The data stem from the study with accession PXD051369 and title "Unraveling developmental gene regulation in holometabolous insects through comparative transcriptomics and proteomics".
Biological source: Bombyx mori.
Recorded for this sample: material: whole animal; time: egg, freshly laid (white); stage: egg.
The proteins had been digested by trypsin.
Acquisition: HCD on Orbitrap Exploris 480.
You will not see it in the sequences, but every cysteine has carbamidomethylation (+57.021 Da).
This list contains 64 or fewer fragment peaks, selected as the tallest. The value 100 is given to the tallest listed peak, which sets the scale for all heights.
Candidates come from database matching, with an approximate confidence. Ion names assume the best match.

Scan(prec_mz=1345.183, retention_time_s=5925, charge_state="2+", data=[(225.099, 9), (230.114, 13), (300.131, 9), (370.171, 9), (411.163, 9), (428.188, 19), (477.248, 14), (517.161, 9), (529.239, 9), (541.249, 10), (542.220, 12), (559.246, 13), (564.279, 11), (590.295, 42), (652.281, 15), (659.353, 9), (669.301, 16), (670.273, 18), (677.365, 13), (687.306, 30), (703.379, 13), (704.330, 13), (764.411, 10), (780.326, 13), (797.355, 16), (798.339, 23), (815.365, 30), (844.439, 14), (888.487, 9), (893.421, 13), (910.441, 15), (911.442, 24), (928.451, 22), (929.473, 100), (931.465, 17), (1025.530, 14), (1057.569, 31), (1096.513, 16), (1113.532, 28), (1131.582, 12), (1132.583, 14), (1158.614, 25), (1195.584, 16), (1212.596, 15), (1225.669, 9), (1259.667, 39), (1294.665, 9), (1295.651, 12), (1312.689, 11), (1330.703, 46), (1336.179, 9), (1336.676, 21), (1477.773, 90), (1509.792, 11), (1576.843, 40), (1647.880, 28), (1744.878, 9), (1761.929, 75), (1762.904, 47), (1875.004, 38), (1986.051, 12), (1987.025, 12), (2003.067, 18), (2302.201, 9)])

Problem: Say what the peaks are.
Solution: y5 = 590.295, y6 +I = 703.379, y8 +PE = 929.473, y9 +K = 1057.569, y10 +T = 1158.614, y11 +T = 1259.667, y12 +A = 1330.703, y13 +F = 1477.773, y14 +V = 1576.843, y15 +A = 1647.880, y16 +N = 1761.929, y17 +I = 1875.004, y18 +Q = 2003.067, y21 +GNQ = 2302.201, b6 = 559.246, b7 +Q = 687.306, b8 +Q = 815.365, b9 +I = 928.451, b11 +NA = 1113.532, b12 +V = 1212.596, y12-H2O = 1312.689, y18-NH3 = 1986.051, b4-H2O = 370.171, b6-NH3 = 542.220, b7-H2O = 669.301, b8-H2O = 797.355, b8-NH3 = 798.339, b9-H2O = 910.441, b11-NH3 = 1096.513, b12-NH3 = 1195.584, precursor-H2O(2+) = 1336.179, precursor-NH3(2+) = 1336.676, HS internal = 225.099, TQ internal = 230.114, QGN internal = 300.131, QGNQ internal = 428.188, PEIH internal = 477.248, PEIHS internal = 564.279, PEIHSL internal = 677.365

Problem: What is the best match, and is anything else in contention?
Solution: SATQGNQQINAVFATTKPEIHSLSF
Probability: 99%

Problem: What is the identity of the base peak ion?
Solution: The peak at m/z 929.473 is y8: the last 8 residues (PEIHSLSF), charge 1+.

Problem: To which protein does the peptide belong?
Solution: Vitellogenin (VG, Q27309), residues 1242 to 1266; the same sequence is also encoded elsewhere (other genes: 1).

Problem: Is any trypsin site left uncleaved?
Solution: No missed sites.